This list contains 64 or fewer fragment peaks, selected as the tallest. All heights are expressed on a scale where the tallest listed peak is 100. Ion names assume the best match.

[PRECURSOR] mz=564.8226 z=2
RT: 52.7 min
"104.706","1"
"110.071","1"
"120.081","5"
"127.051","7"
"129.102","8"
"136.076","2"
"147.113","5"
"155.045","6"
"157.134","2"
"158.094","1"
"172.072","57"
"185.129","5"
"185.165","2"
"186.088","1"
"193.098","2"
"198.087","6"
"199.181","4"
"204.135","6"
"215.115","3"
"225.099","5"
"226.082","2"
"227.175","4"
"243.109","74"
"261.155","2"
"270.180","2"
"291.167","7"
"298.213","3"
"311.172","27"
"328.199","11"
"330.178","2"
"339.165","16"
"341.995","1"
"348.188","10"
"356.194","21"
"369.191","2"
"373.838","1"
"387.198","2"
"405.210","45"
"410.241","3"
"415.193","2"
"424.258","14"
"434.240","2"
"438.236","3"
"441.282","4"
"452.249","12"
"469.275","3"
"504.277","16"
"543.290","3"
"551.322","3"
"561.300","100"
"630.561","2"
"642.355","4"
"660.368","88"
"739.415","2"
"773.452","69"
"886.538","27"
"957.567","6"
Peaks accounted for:
- y1, 147.113
- y2, 204.135
- y3, 291.167
- y4, 348.188
- y5, 405.210
- y6, 504.277
- y7, 561.300
- y8, 660.368
- y9, 773.452
- y10, 886.538
- y11, 957.567
- b2, 172.072
- b3, 243.109
- b4, 356.194
- b5, 469.275
- y1-H2O, 129.102
- y4-H2O, 330.178
- y5-H2O, 387.198
- y7-H2O, 543.290
- y8-H2O, 642.355
- b2-NH3, 155.045
- b3-H2O, 225.099
- b3-NH3, 226.082
- b4-NH3, 339.165
- b5-NH3, 452.249
- b6-NH3, 551.322
- a3, 215.115
- a4, 328.199
- a5, 441.282
- int AL-CO, 157.134
- int NA-CO, 158.094
- int AL, 185.129
- int NA, 186.088
- int LL-CO, 199.181
- int LL, 227.175
- int LVG, 270.180
- int ALL, 298.213
Best candidate: GNALLVGVGGSGK (99%)
Modified residues: none
Precursor mass error: +0.7 ppm
Explained intensity: 88%
Cleavages seen: 11 of 12
From protein: Male fertility factor kl3 (kl-3, A8Y5B7)
Protein positions: 2913-2925
Observed mass: 1127.631 Da

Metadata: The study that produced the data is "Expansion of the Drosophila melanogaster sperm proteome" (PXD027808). organism=Drosophila melanogaster. Conditions of this sample: strain: w1118; material: sperm from seminal vesicles; time: 7 days old; medium: cornmeal medium. The sample was digested using trypsin. Data were collected on Q Exactive.